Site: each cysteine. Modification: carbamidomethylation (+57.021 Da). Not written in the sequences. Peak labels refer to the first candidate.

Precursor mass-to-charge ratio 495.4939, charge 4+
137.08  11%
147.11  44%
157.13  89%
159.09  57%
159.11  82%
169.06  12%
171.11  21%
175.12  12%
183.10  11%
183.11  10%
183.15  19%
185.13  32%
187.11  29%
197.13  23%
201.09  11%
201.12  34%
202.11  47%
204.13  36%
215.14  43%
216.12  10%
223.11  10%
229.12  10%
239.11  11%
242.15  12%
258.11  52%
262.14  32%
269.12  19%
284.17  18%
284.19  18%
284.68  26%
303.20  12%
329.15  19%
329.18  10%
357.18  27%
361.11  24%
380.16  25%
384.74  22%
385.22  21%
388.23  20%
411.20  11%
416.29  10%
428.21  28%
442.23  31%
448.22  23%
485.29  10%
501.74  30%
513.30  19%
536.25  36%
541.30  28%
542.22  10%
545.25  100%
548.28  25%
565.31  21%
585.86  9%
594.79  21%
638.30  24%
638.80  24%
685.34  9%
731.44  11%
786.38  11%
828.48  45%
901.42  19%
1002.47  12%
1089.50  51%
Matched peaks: 147.11 y1 +K, 284.17 y2 +H, 385.22 y3 +T, 548.28 y4 +Y, 685.34 y5 +H, 229.12 y5+++, 786.38 y6 +T, 901.42 y7 +D, 1002.47 y8 +T, 501.74 y8++, 1089.50 y9 +S, 545.25 y9++, 594.79 y10++ +V, 638.30 y11++ +S, 185.13 b2 +AL, 242.15 b3 +G, 442.23 b5 +AE, 541.30 b6 +V, 536.25 y9-H2O++, 157.13 a2, 513.30 a6, 258.11 int. GAE, 357.18 int. GAEV, 638.80 y11++ 13C
Matches:
1. ALGAEVYSVSTDTHYTHK (0.99)
Theoretical neutral mass: 1977.9432 Da
Share of listed intensity explained: 45%
Backbone bonds with an ion: 15 of 17
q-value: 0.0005
From protein: Alkyl hydroperoxide reductase C (Cthe_1965, A3DGV4)
Protein positions: 63-80
Neutral mass: 1977.946 Da
Order not fixed by the main ion series: A1-L2, A4-E5

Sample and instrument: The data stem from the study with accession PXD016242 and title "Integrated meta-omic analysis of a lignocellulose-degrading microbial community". Sample details: organism: SEM1b microbial consortium (Ruminiclostridium thermocellum, Coprothermobacter proteolyticus, Methanothermobacter thermautotrophicus and others); material: cells from culture; medium: spruce cellulose medium; time: 13 h. The digesting enzyme was trypsin. Instrument used: Q Exactive. Fragmentation used: HCD.